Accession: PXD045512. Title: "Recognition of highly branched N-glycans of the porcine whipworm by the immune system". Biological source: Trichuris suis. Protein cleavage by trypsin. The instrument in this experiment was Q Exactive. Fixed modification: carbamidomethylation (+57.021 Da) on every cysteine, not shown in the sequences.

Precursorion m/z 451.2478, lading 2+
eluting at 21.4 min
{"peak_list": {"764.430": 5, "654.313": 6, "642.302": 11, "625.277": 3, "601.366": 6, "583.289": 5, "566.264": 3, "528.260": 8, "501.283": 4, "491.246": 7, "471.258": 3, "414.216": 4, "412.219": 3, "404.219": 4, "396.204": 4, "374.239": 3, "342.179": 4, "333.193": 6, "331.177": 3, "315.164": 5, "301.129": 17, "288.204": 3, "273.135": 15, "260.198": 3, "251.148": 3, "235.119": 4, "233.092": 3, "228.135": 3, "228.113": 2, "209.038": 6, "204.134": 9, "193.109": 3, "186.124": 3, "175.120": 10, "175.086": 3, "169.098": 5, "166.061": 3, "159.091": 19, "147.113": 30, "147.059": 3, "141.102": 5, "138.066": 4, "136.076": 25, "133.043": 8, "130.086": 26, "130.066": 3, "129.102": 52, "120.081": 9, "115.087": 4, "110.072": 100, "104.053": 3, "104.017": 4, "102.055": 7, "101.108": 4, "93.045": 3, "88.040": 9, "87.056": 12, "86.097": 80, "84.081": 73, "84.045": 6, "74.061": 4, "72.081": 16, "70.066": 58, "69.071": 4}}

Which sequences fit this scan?
* HYLNNLK (confidence 0.99)

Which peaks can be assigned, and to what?
84.081 imm(K-NH3), 86.097 imm(L/I), 87.056 imm(N), 101.108 imm(K), 110.072 imm(H), 129.102 y1-H2O, 130.086 y1-NH3, 136.076 imm(Y), 147.113 y1, 228.135 internal LN, 260.198 y2, 273.135 a2, 301.129 b2, 342.179 internal LNN, 374.239 y3, 396.204 b3-H2O, 414.216 b3, 471.258 y4-NH3, 528.260 b4, 601.366 y5, 625.277 b5-NH3, 642.302 b5, 764.430 y6

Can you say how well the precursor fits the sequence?
The calculated m/z equals 451.2482; accordingly, the error equals -0.8 ppm.

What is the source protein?
Innexin (inx, A0A085MJL4), residues 195 to 201.

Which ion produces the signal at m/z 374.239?
Ion: y3. m/z: 374.239. Corresponds to the last 3 residues (NLK), charge 1+.

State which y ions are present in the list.
y1, y2, y3, y5 and y6.